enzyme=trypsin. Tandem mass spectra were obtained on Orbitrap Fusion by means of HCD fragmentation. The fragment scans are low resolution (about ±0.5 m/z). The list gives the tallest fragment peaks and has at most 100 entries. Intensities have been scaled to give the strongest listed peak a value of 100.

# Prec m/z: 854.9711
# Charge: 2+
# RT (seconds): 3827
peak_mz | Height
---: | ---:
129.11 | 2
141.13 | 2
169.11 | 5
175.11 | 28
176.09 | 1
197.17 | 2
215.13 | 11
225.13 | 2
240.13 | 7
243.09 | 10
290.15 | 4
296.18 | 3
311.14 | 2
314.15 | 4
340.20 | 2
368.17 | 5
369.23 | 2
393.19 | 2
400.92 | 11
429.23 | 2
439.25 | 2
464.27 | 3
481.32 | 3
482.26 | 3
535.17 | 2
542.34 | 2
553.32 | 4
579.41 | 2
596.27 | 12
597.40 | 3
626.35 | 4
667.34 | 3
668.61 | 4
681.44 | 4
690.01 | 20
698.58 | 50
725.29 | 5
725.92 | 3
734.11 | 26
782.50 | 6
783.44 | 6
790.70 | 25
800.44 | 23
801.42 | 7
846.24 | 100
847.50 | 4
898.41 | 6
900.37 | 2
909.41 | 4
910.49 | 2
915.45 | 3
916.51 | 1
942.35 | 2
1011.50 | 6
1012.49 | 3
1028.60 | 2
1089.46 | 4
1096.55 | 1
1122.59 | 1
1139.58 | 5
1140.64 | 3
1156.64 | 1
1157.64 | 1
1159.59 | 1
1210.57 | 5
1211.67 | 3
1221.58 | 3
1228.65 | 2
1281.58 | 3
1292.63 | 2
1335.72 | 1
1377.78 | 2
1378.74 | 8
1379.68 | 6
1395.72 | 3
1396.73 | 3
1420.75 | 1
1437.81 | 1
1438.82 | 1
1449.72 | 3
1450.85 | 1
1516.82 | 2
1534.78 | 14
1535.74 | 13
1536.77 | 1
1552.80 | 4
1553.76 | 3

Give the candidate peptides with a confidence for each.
{"EIAPAAQLDLQLRDR": "99%"}

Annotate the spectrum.
y1 175.11
y2 290.15
y6 800.44
y7 915.45
y8 1028.60
y12 1395.72
y12(2+) 698.58
y13(2+) 734.11
y14(2+) 790.70
b2 243.09
b3 314.15
b5 482.26
b6 553.32
b7 681.44
b9 909.41
b14 1534.78
y6-H2O 782.50
y7-NH3 898.41
y8-NH3 1011.50
y9-NH3 1139.58
y10-NH3 1210.57
y11-NH3 1281.58
y12-NH3 1378.74
y13-NH3 1449.72
b2-H2O 225.13
b3-H2O 296.18
b5-H2O 464.27
a2 215.13
precursor-H2O(2+) 846.24
y6 M+1 801.42
b9 M+1 910.49
y7 M+1 916.51
y8-NH3 M+1 1012.49
y9-NH3 M+1 1140.64
y10-NH3 M+1 1211.67
y12-NH3 M+1 1379.68
y12 M+1 1396.73
y13-NH3 M+1 1450.85
b14 M+1 1535.74